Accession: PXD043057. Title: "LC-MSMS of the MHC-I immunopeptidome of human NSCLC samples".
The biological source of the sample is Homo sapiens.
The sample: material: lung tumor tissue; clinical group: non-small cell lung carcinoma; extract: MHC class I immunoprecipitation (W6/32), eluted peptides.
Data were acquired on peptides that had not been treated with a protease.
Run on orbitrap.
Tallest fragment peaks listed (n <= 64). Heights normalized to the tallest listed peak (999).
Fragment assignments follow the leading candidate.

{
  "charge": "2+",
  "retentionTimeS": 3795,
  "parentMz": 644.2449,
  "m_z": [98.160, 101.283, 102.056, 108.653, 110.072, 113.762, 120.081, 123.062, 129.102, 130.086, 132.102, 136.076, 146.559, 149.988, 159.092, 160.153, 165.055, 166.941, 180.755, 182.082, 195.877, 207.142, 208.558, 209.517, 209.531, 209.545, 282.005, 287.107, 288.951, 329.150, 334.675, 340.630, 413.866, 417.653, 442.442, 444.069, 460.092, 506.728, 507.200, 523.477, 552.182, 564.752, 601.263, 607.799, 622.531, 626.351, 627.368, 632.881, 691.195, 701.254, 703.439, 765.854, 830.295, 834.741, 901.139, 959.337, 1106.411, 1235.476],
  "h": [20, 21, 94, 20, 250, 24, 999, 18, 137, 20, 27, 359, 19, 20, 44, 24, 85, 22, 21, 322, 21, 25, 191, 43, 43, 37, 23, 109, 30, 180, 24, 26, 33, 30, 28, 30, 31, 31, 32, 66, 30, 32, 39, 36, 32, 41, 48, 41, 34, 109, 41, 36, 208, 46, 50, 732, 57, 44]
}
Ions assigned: 182.082 is y1 +Y; 329.150 is y2 +F; 701.254 is b6; 830.295 is b7 +E; 959.337 is b8 +E; 1106.411 is b9 +F; 102.056 is E immonium; 110.072 is H immonium; 120.081 is F immonium; 136.076 is Y immonium
Potential peptides:
1. HEFDGDEEFY [probable]
Modifications: none; Molecular formula: C58H70N12O22; Monoisotopic mass: 1286.4728 Da; Bonds covered: 4 of 9; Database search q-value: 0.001; Species: Homo sapiens; Neutral mass: 1286.475 Da